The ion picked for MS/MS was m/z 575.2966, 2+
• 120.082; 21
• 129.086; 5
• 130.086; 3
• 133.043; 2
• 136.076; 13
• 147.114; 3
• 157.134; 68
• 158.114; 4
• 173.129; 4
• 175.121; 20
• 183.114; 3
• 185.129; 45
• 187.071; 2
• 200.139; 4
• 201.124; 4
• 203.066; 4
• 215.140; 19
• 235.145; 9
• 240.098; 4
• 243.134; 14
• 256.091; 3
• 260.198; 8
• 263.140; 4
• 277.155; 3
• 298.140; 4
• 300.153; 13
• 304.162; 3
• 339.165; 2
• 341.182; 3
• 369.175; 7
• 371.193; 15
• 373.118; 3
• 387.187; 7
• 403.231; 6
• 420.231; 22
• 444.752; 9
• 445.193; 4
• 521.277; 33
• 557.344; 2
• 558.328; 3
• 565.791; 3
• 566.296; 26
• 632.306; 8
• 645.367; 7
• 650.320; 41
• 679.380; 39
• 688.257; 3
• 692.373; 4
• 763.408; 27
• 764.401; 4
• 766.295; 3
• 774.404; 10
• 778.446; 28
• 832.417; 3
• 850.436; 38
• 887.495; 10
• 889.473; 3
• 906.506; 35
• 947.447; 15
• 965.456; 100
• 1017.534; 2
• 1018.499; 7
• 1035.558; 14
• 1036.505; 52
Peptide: LADSLETC(+57.02)LK - 0.99
Modifications: carbamidomethylation on C8; Molecular formula: C48H84N12O18S; Calculated mass: 1148.5747 Da; Explained intensity: 62%; Cleavages seen: 9 of 9; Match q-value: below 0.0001; Source protein: UvrABC system protein A (uvrA, P0C0Z2); Residues: 220-229; Species: Brucella abortus; Measured neutral mass: 1148.579 Da; Order taken from the database: none
Marked peaks:
130.086: y1-NH3
133.043: immonium C(cam)
147.114: y1
157.134: a2
173.129: SL-CO internal
183.114: SL-H2O internal
185.129: b2
187.071: AD internal
201.124: SL internal
203.066: DS internal
260.198: y2
300.153: b3
369.175: b4-H2O
387.187: b4
420.231: y3
445.193: DSLE internal
521.277: y4
566.296: parent-H2O^2
632.306: y5-H2O
650.320: y5
763.408: y6
832.417: y7-H2O
850.436: y7
947.447: y8-H2O
965.456: y8
1018.499: y9-H2O
1036.505: y9
Likely also present: IEQVIYVER (2+, m/z 574.82): y1 175.121, b2 243.134, y2 304.162, b3 371.193, y3 403.231, y5 679.380, y6 778.446, y7 906.506

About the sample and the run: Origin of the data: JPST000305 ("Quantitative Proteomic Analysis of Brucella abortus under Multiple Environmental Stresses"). Sample species: Brucella abortus. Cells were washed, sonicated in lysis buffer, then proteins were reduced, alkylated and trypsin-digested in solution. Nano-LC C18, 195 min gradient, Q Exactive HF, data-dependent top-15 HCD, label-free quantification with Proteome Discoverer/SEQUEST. Sample conditions: strain: 104-M; material: cells. The protease used was trypsin.